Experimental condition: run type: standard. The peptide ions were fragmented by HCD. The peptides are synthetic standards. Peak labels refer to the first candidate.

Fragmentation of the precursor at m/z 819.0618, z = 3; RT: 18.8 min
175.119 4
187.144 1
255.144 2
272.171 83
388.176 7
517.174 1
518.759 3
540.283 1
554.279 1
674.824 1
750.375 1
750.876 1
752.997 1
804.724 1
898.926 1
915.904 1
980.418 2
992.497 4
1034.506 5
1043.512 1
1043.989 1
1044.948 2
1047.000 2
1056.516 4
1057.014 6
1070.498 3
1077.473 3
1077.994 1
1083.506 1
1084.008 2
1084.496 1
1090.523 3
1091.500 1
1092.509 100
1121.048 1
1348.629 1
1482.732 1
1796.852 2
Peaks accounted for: 175.119 y1, 272.171 y2, 1348.629 y13, 674.824 y13^2, 1034.506 y21^2, 388.176 b3, 518.759 b10^2, 554.279 b11^2, 750.375 b15^2, 1092.509 b22^2, 255.144 y2-17, 1090.523 b11-17, 1482.732 b15-17, 1083.506 b22-18^2, 517.174 internal-PSGC(+57.02)D, 750.876 b15^2 iso1, 1084.008 b22-18^2 iso1
Assignment: AC(+57.02)RPPGSPGRAPPPTPAPSGC(+57.02)DPR [90%]
Mods: carbamidomethylation on C2 and carbamidomethylation on C21
Molecular formula: C102H163N35O32S2
Calculated monoisotopic mass: 2454.1645 Da
Precursor error: -0.4 ppm
Bond coverage: 6 of 23
Precursor neutral mass: 2454.164 Da
Order not shown by the fragments: A1-R3, P4-R10, P12-T15, P16-D22